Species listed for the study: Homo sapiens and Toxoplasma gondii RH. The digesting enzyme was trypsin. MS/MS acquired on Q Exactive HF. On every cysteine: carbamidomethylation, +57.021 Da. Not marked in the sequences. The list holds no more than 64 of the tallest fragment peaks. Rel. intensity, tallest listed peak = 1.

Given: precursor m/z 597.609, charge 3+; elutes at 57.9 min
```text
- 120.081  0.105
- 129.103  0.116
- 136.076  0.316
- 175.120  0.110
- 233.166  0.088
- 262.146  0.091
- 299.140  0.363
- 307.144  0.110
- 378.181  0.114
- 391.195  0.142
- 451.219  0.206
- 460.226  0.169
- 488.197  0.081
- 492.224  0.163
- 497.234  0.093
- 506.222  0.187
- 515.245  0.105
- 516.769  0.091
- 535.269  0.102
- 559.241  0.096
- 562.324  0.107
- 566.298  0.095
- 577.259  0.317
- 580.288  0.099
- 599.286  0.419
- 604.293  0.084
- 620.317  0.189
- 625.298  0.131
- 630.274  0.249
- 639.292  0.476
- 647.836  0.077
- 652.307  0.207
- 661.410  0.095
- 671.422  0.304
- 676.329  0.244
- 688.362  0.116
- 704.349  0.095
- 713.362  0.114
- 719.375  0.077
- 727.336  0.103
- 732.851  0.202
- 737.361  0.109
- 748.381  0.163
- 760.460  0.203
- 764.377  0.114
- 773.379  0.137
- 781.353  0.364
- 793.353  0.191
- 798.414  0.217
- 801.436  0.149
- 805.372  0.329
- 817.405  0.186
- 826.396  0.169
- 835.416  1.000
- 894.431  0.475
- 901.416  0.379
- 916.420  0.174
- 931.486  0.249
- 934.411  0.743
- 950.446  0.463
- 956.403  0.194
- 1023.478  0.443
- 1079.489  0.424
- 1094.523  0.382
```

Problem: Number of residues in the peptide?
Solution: 15 residues in total.

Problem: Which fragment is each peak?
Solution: 307.14 y2, 378.18 y3, 492.22 y4, 639.29 y5, 835.42 y7, 950.45 y8, 1079.49 y9, 604.29 y10 2+, 732.85 y13 2+, 956.40 b8, 129.10 y1-H2O, 805.37 y14-H2O 2+, 299.14 a2, 488.20 internal DKED, 120.08 imm(F), 136.08 imm(Y)

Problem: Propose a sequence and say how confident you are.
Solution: YYAADKEDPVFNACK
Estimated probability: 0.99

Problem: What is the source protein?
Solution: Eukaryotic translation initiation factor 5,putative (BN1205_104450, B9QJT4, Toxoplasma gondii), residues 379 to 393.

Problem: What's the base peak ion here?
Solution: m/z 835.416 = y7; the last 7 residues (PVFNACK), charge 1+.